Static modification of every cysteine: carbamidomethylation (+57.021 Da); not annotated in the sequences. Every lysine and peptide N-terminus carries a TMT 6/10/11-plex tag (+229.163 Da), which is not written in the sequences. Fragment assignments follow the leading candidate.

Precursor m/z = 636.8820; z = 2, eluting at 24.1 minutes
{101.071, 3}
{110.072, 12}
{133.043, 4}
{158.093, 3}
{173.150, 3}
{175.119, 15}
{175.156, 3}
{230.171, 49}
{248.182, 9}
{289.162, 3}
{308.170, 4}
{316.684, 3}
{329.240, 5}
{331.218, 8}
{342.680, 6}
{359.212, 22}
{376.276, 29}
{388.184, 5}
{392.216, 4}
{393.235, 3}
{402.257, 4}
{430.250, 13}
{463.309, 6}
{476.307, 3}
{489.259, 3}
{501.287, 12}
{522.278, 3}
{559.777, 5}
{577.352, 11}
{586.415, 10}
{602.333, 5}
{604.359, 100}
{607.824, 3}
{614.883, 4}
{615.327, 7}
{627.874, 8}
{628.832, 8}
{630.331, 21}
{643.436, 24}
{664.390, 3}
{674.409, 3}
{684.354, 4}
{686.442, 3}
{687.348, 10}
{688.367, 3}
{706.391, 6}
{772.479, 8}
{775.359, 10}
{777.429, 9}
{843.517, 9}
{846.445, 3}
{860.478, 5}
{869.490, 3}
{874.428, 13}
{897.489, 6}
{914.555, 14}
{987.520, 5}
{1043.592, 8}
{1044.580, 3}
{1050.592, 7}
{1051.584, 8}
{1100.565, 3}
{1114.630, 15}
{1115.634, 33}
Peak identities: 376.276 y1 +K, 586.415 y3 +PL, 843.517 y5 +QE, 430.250 b2 +AE, 687.348 b4 +QE, 897.489 b6 +PL, 402.257 a2, 869.490 a6, 627.874 p-H2O++, 101.071 Q immonium, 230.171 intact tag
Proposed sequence: AEQEPLK [0.65] / EAQEPLK [0.15]
Two adjacent residues could be the other way round.
Observed mass: 1271.749 Da

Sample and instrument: The material is from Rattus norvegicus. Conditions of this sample: material: adenohypophysis; multiplexed conditions: negative control and GnRH (gonadorelin) treated. The protease used was trypsin. Recorded with HCD fragmentation (instrument: Q Exactive HF).